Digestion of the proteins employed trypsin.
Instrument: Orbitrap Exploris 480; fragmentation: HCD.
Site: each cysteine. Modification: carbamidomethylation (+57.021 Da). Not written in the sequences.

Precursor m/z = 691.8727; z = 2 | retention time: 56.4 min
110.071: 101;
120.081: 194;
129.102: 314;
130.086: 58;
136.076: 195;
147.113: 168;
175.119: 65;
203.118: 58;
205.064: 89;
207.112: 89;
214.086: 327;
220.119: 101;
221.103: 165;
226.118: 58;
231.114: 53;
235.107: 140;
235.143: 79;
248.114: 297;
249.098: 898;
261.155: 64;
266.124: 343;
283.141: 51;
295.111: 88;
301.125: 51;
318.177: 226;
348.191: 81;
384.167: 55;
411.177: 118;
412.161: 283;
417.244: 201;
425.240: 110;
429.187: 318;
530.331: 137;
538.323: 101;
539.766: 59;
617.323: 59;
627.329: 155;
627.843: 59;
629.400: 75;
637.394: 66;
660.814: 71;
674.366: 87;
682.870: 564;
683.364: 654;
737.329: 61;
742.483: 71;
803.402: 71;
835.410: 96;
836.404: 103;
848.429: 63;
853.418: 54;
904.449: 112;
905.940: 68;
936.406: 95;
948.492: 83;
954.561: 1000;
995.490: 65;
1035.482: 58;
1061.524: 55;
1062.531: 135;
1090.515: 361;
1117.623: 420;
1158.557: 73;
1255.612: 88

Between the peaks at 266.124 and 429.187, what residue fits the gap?
The spacing comes out at 163.063. That corresponds to tyrosine (Y), residue mass 163.063.

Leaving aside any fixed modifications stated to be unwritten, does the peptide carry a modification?
None to report.

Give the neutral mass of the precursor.
The m/z less the proton mass (1.00728), all multiplied by 2, is 1381.731 Da.

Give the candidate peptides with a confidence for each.
QHYPDIVIVGNK - high

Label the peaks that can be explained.
H immonium (110.071), y1-H2O (129.102), y1-NH3 (130.086), Y immonium (136.076), y1 (147.113), b2-H2O (248.114), b2-NH3 (249.098), y2 (261.155), b2 (266.124), y3 (318.177), b3-H2O (411.177), b3-NH3 (412.161), y4 (417.244), internal PDIV (425.240), b3 (429.187), y5 (530.331), internal PDIVI (538.323), y11^2 (627.843), y6 (629.400), internal PDIVIV (637.394), prec-H2O^2 (682.870), prec-NH3^2 (683.364), b6-NH3 (737.329), y7 (742.483), b7-H2O (835.410), b7 (853.418), b8-H2O (948.492), y9 (954.561), y10 (1117.623)
Further peaks fit a co-eluting peptide: FM[Oxidation]GETWDQVQK, charge 2, m/z 692.81; its peaks: b2 (295.111), y5 (617.323), y6 (803.402), y7 (904.449), y9 (1090.515)